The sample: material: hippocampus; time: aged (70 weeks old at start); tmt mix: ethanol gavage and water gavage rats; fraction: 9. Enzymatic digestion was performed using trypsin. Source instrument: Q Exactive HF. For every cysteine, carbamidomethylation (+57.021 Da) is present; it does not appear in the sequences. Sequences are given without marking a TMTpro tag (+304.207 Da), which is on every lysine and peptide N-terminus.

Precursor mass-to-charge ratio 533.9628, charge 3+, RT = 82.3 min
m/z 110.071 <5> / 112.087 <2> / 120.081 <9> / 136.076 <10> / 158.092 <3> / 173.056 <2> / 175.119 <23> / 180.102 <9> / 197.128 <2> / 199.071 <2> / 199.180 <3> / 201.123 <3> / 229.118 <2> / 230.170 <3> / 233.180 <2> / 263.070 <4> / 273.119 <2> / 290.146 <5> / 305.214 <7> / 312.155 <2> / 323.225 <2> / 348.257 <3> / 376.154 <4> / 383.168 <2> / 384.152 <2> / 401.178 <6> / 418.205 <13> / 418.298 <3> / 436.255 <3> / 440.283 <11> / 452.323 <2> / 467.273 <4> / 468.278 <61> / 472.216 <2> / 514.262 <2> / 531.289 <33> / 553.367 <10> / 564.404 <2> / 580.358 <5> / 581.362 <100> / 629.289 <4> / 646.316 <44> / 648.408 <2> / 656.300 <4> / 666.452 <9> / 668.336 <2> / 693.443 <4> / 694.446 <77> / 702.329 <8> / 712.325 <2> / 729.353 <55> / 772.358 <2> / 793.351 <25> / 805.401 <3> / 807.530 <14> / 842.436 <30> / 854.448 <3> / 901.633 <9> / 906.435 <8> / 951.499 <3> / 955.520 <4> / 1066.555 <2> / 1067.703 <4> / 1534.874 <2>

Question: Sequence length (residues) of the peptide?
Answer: The peptide is 10 residues long.

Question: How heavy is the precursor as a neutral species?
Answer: Take the m/z, subtract 1.00728, multiply what remains by 3, and you get 1598.867 Da.

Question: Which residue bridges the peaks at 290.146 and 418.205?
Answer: The gap equals 128.059 and corresponds to glutamine (Q), which has a residue mass of 128.059.

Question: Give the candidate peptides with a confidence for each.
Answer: YLLLM[Oxidation]DLQDR
How sure: 99%

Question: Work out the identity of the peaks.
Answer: 112.087 -> imm(R-NH3); 136.076 -> imm(Y); 158.092 -> y1-NH3; 175.119 -> y1; 201.123 -> internal-DL-CO; 229.118 -> internal-DL; 263.070 -> internal-M[Oxidation]D; 273.119 -> y2-NH3; 290.146 -> y2; 305.214 -> tag ion; 376.154 -> internal-LM[Oxidation]D; 401.178 -> y3-NH3; 418.205 -> y3; 440.283 -> a1; 468.278 -> b1; 514.262 -> y4-NH3; 531.289 -> y4; 553.367 -> a2; 581.362 -> b2; 629.289 -> y5-NH3; 646.316 -> y5; 666.452 -> a3; 694.446 -> b3; 729.353 -> y6-CH4SO; 793.351 -> y6; 807.530 -> b4; 842.436 -> y7-CH4SO; 906.435 -> y7; 955.520 -> y8-CH4SO

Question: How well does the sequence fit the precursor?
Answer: Referenced to the computed m/z of 533.9627, the error is +0.2 ppm.

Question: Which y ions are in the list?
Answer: y1, y2, y3, y4, y5, y6 and y7.

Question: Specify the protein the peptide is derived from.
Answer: NADP-dependent malic enzyme (Me1, P13697), residues 72 to 81.

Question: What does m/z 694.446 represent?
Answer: m/z 694.446 is b3: the first 3 residues (YLL), charge 1+.